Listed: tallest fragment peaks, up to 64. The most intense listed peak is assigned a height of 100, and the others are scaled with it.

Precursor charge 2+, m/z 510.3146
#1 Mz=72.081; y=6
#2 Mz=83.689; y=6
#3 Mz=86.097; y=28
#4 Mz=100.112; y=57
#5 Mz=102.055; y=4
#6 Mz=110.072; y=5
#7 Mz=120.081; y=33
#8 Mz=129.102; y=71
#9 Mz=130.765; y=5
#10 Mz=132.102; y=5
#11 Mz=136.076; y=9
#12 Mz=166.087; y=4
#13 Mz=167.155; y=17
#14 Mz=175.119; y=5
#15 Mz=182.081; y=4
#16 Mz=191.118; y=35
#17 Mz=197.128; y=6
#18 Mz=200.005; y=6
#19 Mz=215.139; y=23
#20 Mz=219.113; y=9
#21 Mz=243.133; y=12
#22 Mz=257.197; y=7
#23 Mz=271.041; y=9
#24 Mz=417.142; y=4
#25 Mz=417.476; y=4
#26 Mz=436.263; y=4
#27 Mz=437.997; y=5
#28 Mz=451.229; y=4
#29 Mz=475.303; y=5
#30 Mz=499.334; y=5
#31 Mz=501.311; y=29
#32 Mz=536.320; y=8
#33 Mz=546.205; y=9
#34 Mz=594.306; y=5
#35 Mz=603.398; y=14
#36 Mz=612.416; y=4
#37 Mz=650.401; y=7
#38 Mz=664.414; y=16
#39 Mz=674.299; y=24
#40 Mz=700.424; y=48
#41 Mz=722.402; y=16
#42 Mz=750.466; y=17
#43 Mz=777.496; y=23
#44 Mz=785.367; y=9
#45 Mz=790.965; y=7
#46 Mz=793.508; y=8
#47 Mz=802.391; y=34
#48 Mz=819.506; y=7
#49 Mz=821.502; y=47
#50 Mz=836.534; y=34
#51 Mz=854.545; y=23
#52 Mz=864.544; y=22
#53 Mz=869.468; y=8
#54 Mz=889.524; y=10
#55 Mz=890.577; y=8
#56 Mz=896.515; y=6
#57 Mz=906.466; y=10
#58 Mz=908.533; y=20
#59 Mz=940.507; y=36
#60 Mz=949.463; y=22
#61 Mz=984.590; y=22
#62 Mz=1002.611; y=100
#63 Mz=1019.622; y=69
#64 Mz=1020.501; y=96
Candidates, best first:
1. ELIKKNKF	very strong
Molecular formula: C48H82N12O12; Calculated mass: 1018.6175 Da; Error: -2.8 ppm; Cleavages seen: 6 of 7; Order not shown by the fragments: N6-K7
Identified fragments: 86.10 is immonium L/I, 102.06 is a1, 120.08 is immonium F, 166.09 is y1, 215.14 is a2, 243.13 is b2, 499.33 is int KKNK, 501.31 is parent-H2O(2+), 536.32 is y4, 612.42 is b5, 664.41 is y5, 777.50 is y6, 836.53 is b7-H2O, 854.55 is b7, 890.58 is y7, 1019.62 is parent

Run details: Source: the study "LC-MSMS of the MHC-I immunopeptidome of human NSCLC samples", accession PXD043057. Species of origin: Homo sapiens. Recorded for this sample: material: lung tumor tissue; clinical group: non-small cell lung carcinoma; extract: MHC class I immunoprecipitation (W6/32), eluted peptides. Enzyme: none (no digestion step). These spectra were measured on orbitrap.